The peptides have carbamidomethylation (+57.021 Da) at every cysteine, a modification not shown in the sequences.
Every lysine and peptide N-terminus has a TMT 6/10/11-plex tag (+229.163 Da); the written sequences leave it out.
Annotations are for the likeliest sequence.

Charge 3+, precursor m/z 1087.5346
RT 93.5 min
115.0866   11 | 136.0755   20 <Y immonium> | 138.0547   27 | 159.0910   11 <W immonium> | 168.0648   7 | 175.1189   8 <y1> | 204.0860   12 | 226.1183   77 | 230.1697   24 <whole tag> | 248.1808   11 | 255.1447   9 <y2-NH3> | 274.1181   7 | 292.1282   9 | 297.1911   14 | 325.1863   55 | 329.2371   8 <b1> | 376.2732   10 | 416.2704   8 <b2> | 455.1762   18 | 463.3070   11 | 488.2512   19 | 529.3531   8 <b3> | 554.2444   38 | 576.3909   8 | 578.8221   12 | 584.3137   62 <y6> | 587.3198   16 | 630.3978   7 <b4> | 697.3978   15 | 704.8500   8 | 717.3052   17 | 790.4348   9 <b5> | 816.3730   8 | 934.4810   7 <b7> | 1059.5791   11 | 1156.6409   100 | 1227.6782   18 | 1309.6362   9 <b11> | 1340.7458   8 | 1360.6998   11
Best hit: VSITCSGSSSNVGNGYVSWYQLTPGSAPR
Confidence in the match: fairly high, 90%
Mods: only the fixed ones | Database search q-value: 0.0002 | Source protein: Ig lamda chain variable region (A0A6B9SBT1) | Organism: Bos taurus | Precursor neutral mass: 3259.582 Da | Residues whose order the peaks leave open: S6-G7, S8-N11, V12-T23, P24-P28

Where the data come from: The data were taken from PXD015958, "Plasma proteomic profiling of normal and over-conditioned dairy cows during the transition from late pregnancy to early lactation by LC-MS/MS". The sample material stems from Bos taurus. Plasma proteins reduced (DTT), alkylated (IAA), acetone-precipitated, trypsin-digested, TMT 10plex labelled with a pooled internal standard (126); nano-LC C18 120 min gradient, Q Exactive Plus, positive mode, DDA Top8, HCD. Digestion: trypsin. MS used: Q Exactive Plus.